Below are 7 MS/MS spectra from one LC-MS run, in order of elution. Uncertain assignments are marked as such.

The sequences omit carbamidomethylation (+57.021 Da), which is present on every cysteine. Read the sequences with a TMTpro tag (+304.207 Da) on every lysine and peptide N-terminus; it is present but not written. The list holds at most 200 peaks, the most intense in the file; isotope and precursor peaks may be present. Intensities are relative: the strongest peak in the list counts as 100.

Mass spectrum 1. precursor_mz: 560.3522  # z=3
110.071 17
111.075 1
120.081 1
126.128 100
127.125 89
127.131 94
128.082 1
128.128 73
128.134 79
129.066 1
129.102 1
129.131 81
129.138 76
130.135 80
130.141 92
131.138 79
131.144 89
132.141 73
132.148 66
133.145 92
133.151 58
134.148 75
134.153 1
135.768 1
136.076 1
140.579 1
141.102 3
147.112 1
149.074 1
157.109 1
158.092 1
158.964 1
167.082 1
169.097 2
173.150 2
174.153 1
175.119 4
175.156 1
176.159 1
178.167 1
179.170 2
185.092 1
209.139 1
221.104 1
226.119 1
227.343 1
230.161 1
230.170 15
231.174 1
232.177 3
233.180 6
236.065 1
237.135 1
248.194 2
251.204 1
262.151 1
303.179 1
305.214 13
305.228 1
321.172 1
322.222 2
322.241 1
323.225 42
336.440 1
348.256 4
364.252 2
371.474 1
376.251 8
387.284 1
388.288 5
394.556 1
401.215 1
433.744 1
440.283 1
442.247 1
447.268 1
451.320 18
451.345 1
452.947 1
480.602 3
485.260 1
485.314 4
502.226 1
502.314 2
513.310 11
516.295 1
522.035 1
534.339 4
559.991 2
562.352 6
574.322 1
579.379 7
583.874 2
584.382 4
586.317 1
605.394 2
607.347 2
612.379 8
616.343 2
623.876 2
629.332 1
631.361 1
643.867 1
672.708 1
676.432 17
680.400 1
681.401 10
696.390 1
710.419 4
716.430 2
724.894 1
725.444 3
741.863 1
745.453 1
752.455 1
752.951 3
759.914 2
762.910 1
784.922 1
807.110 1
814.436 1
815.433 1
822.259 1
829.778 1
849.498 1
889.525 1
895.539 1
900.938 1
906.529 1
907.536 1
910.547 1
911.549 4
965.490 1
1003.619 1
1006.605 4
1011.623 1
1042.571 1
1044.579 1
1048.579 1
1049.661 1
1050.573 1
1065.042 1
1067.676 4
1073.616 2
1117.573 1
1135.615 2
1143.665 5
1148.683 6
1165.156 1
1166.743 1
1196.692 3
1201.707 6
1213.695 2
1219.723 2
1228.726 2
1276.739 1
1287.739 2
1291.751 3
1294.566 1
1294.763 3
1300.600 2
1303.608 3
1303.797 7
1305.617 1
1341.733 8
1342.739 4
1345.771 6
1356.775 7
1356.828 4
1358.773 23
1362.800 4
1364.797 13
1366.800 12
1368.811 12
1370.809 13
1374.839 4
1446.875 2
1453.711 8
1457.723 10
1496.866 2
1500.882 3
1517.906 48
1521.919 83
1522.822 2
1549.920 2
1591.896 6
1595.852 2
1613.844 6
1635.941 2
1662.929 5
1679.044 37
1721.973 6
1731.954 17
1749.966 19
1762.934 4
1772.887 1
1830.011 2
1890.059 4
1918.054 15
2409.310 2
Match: not identified

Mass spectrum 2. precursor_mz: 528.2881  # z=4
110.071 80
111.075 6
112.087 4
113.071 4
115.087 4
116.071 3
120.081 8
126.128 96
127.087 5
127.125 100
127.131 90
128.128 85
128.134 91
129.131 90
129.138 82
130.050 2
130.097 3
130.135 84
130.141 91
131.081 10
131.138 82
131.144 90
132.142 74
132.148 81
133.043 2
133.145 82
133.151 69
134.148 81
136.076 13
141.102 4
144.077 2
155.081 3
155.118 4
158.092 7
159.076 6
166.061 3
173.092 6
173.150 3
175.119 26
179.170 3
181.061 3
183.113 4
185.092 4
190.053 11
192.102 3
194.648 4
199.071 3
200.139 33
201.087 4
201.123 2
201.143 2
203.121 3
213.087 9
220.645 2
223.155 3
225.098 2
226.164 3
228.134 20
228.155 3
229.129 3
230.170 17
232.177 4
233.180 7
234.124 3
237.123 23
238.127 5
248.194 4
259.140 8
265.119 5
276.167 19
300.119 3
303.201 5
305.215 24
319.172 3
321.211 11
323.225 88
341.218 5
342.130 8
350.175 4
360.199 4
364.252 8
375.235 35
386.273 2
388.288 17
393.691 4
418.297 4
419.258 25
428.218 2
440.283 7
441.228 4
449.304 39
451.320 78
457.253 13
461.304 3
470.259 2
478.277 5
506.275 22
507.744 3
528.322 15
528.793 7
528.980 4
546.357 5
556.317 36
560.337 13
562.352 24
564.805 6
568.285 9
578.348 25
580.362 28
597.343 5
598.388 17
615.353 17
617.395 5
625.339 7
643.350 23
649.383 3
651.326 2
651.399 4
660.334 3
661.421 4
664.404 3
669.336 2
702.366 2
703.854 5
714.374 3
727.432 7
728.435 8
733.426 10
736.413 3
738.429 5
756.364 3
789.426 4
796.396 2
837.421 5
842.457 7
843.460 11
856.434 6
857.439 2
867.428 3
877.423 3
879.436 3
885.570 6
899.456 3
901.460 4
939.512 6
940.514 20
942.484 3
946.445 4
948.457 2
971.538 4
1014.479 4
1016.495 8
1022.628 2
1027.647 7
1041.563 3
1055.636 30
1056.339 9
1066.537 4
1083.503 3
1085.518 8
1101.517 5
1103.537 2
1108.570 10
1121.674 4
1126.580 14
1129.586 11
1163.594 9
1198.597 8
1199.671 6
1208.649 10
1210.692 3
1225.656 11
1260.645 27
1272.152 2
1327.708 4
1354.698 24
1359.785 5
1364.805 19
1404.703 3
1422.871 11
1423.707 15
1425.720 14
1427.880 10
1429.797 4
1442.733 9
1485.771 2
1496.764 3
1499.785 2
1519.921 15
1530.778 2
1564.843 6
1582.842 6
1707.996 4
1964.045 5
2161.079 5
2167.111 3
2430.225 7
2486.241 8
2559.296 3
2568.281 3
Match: unidentified

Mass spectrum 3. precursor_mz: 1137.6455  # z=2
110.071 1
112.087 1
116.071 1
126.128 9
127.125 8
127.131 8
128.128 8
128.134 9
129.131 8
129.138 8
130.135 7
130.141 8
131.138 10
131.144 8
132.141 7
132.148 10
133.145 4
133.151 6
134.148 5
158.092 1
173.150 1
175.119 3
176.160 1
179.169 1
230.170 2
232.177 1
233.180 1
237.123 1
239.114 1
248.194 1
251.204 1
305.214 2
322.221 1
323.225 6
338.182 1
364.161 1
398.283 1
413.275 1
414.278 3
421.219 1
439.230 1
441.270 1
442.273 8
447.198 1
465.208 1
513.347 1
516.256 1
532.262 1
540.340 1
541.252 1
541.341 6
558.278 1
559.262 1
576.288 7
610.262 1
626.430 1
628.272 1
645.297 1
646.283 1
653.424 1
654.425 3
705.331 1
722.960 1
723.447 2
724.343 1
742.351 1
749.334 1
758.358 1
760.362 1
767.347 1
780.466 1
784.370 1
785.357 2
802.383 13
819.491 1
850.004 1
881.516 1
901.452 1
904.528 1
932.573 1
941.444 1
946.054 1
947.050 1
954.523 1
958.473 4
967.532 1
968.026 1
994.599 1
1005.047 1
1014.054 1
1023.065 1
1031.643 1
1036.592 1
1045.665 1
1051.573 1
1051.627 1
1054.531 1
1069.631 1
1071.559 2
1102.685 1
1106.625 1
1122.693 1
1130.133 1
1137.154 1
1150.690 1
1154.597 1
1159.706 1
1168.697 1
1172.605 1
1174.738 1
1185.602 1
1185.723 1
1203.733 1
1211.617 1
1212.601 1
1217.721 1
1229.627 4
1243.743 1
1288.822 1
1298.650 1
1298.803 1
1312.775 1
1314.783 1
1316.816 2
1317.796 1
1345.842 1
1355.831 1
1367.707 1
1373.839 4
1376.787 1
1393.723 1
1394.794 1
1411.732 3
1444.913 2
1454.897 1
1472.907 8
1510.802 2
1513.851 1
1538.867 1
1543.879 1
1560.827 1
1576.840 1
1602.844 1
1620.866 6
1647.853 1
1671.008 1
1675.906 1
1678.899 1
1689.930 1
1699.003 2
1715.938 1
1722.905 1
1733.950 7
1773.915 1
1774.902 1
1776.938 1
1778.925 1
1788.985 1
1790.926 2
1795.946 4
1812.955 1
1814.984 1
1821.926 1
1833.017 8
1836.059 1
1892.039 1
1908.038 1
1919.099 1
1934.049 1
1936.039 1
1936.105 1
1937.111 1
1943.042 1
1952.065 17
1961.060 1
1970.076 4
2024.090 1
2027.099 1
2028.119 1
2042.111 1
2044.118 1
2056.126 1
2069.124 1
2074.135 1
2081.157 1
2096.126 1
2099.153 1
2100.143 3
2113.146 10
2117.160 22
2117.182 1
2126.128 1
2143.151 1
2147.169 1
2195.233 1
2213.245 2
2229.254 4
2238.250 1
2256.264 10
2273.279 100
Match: HVLEARQDLCLHPLIR
Match probability: 65%
Peaks accounted for: [(110.071, "imm H"), (112.087, "imm R-NH3"), (126.128, "tag reporter"), (127.125, "tag reporter"), (127.131, "tag reporter"), (128.128, "tag reporter"), (128.134, "tag reporter"), (129.131, "tag reporter"), (129.138, "tag reporter"), (130.135, "tag reporter"), (130.141, "tag reporter"), (131.138, "tag reporter"), (131.144, "tag reporter"), (132.141, "tag reporter"), (132.148, "tag reporter"), (133.145, "tag reporter"), (133.151, "tag reporter"), (134.148, "tag reporter"), (158.092, "y1-NH3"), (175.119, "y1"), (305.214, "whole tag"), (414.278, "a1"), (442.273, "b1"), (513.347, "a2"), (541.341, "b2"), (626.430, "a3"), (654.425, "b3"), (1602.844, "y13-H2O"), (1620.866, "y13"), (1715.938, "y14-H2O"), (1733.950, "y14"), (1776.938, "b12"), (1833.017, "y15"), (1970.076, "b14-NH3")]

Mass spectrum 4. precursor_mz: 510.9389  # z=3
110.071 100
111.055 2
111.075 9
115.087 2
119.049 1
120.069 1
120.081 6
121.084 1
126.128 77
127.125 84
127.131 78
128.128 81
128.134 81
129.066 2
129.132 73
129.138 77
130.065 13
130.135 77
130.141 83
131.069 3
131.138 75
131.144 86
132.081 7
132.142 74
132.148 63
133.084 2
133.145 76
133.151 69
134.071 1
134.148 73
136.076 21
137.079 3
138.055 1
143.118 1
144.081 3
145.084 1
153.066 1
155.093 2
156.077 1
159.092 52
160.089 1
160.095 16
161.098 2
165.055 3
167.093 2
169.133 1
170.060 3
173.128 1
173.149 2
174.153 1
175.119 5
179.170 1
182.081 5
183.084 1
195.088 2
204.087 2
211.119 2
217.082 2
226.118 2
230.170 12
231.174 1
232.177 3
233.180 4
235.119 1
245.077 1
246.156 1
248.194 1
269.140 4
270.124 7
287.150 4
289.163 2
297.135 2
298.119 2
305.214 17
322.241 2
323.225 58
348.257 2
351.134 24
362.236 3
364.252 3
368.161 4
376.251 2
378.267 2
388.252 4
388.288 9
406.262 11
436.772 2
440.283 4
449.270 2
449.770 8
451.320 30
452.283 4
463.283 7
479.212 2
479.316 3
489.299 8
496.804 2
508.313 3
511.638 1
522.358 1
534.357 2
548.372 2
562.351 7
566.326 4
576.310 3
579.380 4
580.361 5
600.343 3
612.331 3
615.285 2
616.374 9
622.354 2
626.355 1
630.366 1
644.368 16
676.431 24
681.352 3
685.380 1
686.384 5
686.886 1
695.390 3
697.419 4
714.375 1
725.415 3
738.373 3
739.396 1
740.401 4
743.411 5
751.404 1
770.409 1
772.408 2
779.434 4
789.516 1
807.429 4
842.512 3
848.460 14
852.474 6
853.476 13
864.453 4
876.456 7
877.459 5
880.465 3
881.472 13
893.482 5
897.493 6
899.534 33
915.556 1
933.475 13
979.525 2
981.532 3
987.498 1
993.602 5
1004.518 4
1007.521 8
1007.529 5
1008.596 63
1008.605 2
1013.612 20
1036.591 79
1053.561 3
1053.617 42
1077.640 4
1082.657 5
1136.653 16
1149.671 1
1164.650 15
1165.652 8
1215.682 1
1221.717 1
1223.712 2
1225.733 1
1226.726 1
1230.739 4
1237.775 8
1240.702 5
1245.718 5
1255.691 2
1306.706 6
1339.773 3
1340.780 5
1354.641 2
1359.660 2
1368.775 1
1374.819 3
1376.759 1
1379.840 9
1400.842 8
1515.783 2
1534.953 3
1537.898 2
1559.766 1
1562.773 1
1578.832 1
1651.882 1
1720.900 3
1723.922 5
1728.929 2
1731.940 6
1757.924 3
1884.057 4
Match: no peptide assigned

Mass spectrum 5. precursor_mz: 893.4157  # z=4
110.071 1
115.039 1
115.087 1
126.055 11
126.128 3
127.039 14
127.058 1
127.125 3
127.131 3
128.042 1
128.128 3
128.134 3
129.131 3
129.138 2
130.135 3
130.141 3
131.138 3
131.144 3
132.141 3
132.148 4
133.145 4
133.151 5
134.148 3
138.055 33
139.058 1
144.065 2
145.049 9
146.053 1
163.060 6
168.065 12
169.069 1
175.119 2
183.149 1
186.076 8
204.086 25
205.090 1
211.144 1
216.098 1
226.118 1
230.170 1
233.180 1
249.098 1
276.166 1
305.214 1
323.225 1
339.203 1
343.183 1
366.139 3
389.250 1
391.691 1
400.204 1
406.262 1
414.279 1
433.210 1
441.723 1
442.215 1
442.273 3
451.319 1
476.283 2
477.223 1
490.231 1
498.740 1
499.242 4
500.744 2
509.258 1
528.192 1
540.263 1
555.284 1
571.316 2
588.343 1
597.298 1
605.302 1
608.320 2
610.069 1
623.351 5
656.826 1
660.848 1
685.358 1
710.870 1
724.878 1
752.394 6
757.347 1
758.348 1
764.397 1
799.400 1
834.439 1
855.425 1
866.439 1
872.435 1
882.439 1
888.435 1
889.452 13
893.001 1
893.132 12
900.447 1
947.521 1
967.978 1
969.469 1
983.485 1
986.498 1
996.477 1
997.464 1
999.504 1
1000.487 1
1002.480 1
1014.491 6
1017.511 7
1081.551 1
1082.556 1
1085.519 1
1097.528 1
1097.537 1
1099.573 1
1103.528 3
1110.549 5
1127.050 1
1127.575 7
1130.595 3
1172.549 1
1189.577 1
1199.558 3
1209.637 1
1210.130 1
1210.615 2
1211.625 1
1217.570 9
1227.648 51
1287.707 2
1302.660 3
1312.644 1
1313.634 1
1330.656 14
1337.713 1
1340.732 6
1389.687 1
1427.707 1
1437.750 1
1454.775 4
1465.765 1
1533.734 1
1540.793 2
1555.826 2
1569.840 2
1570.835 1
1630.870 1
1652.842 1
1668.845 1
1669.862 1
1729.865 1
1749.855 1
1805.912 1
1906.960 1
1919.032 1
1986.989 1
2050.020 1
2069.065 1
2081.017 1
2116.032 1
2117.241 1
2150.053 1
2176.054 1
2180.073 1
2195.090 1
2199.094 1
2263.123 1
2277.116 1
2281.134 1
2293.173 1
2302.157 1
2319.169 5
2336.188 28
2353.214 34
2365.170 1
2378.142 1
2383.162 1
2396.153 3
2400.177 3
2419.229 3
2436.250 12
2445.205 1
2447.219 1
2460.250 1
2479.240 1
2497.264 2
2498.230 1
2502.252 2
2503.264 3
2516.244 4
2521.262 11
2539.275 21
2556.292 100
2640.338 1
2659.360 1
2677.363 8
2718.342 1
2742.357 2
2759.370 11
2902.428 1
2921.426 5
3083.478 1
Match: no reliable match

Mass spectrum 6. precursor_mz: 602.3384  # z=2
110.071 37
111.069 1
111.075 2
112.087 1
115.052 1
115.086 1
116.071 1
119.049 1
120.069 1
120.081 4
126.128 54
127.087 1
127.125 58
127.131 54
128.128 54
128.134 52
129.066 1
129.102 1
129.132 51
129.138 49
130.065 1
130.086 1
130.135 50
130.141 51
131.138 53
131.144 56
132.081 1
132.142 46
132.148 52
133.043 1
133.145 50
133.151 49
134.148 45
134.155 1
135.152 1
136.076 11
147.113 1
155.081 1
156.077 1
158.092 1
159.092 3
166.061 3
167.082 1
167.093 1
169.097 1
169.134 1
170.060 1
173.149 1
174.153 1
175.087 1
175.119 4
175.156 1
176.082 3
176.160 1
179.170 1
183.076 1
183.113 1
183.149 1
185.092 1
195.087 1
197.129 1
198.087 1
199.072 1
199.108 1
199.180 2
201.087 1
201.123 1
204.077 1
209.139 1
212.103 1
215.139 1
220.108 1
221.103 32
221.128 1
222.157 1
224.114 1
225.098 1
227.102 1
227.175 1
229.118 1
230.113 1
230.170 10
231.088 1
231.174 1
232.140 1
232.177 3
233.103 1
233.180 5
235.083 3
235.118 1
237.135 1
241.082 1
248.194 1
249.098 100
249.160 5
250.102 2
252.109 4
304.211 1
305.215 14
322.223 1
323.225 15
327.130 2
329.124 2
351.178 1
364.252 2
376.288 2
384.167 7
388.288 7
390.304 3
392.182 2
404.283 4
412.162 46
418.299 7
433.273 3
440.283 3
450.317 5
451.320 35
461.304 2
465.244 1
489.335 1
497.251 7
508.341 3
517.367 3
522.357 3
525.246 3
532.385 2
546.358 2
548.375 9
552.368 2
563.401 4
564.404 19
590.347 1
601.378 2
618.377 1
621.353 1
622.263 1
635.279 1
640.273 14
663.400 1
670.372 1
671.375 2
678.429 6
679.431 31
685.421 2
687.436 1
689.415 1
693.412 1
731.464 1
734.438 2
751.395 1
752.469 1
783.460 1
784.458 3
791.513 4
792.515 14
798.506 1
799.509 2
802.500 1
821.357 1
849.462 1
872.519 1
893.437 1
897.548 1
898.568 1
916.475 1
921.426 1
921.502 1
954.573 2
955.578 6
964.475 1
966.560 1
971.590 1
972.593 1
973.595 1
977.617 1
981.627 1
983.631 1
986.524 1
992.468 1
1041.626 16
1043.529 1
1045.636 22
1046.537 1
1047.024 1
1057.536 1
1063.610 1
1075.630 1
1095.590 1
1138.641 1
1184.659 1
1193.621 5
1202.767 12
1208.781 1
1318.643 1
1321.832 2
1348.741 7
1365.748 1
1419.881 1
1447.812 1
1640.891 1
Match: no confident match

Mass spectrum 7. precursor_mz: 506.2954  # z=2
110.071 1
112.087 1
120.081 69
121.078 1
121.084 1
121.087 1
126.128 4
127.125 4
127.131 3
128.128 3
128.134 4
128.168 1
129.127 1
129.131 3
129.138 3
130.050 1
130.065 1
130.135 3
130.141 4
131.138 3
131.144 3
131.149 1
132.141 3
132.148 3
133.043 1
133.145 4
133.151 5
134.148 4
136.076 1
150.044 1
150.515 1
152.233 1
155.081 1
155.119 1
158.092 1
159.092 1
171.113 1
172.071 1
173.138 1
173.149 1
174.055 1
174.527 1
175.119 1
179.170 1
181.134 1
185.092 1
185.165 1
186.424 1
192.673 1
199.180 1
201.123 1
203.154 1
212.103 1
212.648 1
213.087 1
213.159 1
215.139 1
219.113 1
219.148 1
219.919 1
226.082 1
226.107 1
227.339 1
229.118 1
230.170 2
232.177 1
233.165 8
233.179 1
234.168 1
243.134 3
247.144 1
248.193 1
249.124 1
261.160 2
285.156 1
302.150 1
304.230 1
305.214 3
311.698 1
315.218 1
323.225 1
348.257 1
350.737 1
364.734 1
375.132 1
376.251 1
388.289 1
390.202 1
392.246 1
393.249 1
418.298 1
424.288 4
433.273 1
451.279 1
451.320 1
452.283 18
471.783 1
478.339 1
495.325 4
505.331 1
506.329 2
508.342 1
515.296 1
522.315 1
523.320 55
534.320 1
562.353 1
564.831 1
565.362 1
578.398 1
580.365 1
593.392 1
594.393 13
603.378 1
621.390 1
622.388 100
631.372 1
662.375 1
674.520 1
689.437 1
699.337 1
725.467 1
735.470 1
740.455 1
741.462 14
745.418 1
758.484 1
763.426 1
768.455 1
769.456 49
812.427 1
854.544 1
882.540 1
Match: no peptide assigned

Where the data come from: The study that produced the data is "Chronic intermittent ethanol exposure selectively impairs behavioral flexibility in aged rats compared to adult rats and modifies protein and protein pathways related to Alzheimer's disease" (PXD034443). The sample was taken from Rattus norvegicus. Sample details: material: hippocampus; time: young adult (8 weeks old at start); tmt mix: ethanol gavage and water gavage rats; fraction: 19. The digestion used trypsin. Acquired on Q Exactive HF.